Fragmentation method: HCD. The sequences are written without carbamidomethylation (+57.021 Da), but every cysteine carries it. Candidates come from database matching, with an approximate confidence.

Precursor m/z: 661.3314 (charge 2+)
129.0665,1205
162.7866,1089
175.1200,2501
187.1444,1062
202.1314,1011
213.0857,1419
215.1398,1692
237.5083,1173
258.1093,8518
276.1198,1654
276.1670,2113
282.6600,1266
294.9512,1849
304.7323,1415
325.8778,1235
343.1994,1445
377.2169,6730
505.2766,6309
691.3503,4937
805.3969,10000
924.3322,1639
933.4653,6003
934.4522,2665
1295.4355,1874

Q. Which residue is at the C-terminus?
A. Arginine, R.

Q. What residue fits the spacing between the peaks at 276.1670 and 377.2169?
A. A residue mass of 101.0477, that of threonine (T), matches the observed gap of 101.0499.

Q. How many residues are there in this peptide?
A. Residue count: 11.

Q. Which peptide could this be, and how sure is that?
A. SSTLQNWQTTR
Estimated probability: 99%
Could also be: none close

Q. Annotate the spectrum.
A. 175.12 y1; 187.14 TL-CO internal; 215.14 TL internal; 258.11 b3-H2O; 276.12 b3; 276.17 y2; 343.20 TLQ internal; 377.22 y3; 505.28 y4; 691.35 y5; 805.40 y6; 933.47 y7

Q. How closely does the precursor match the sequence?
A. From the calculated m/z, 661.3284, an error of +4.6 ppm follows.

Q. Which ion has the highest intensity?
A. Identity of m/z 805.3969: y6 - the last 6 residues (NWQTTR), charge 1+.